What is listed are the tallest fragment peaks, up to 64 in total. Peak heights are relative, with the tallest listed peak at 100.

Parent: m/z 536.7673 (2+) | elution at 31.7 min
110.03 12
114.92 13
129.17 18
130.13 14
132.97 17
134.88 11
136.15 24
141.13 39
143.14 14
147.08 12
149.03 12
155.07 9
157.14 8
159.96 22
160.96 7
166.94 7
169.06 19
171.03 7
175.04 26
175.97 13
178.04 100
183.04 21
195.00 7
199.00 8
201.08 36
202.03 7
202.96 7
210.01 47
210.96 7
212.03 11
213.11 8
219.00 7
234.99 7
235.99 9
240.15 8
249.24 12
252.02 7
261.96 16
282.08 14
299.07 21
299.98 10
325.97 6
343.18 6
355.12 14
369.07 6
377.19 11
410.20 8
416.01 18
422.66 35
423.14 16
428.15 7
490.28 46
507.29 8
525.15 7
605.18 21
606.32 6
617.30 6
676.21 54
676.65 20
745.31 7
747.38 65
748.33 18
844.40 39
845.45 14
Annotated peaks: y1-H2O 157.14; y1 175.04; a2 201.08; b3 325.97; a4 369.07; y3 377.19; y8^2+ 422.66; y4 490.28; y5 605.18; y5 isotope 606.32; y6 676.21; y7 747.38; y7 isotope 748.33; y8 844.40; y8 isotope 845.45
Proposed peptide: EVPAADLSDR
Certainty: confident
PTMs: none
Theoretical neutral mass: 1071.5197 Da
Intensity explained: 35%
Cleavages seen: 7 of 9
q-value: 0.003
Peptide ends: one end was not made by the enzyme
Residues the ladder does not order: E1-V2, S8-D9

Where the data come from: Peptides were generated by digestion with trypsin. Fragment ions were generated by HCD. Fragments were measured at unit resolution, so match them within 0.5 m/z.